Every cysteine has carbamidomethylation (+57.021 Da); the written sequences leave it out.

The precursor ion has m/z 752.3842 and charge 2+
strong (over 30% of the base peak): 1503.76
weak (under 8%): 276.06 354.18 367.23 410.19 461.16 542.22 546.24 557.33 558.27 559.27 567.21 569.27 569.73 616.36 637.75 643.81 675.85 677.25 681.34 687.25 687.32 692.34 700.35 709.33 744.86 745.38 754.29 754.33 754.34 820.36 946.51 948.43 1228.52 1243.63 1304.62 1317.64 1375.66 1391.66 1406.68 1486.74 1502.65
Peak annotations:
* 557.33 = y5
* 946.51 = y8
* 558.27 = b5
* 1243.63 = y10-H2O
* 354.18 = b4-H2O
* 1503.76 = precursor
Match: GKGEWTCKPIAEK
How sure: low, 45%

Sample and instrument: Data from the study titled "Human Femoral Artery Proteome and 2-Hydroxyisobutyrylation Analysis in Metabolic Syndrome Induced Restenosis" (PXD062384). The sample under study is from Homo sapiens. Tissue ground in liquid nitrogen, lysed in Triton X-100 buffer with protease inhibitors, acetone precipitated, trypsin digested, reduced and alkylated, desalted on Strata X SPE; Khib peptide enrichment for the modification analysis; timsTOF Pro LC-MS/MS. The digesting enzyme was trypsin. Mass spectrometer: timsTOF Pro. Fragments with a clear isotope pattern were recalculated as singly charged ions.